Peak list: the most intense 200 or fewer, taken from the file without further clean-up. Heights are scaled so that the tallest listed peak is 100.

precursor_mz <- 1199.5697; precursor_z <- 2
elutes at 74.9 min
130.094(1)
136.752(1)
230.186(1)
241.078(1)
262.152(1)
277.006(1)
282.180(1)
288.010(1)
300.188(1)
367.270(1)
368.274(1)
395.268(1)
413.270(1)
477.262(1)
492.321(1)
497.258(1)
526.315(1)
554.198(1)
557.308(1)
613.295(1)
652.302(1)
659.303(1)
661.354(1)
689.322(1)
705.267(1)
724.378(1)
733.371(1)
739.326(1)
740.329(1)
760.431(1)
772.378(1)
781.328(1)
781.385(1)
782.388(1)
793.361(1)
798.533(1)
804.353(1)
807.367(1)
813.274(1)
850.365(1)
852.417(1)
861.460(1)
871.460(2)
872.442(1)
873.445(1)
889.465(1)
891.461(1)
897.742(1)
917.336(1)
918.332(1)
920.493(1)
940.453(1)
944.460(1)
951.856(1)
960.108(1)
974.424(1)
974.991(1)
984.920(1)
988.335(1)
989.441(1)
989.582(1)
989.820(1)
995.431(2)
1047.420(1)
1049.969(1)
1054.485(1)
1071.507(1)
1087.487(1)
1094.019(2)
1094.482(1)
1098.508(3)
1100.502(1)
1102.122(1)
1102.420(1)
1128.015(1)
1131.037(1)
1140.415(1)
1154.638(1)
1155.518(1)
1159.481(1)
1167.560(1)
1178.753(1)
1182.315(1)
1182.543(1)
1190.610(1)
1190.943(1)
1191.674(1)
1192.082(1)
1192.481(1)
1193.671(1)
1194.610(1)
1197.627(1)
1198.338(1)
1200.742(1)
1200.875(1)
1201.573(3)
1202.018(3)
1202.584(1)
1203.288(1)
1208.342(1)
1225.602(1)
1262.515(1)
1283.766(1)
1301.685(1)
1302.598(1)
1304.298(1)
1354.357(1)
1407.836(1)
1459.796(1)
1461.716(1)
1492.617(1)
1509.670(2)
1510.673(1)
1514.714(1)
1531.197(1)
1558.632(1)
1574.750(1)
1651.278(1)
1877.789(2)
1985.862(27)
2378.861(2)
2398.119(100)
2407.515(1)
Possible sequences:
* LVSIPSYEPQETDSLSQM[+15.9949]ETK: 55%
* something else: 45%
Measured neutral mass: 2397.125 Da
Annotated peaks: 652.302 (y5), 739.326 (y6), 852.417 (y7), 1054.485 (y9), 1155.518 (y10), 1509.670 (y13), 1985.862 (y17), 1049.969 (y18^2), 300.188 (b3), 413.270 (b4), 760.431 (b7), 889.465 (b8), 1492.617 (y13-17), 984.920 (y17-17^2), 282.180 (b3-18), 395.268 (b4-18), 492.321 (b5-18), 871.460 (b8-18), 1225.602 (b11-18), 1167.560 (parent-64^2), 2398.119 (parent), 740.329 (y6 iso1), 1510.673 (y13 iso1)

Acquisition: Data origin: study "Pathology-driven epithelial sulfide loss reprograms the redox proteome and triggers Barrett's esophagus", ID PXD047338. The sample derives from Homo sapiens. Experimental condition: material: esophageal biopsy. Protein digestion was performed with trypsin. These spectra were measured on timsTOF Pro 2.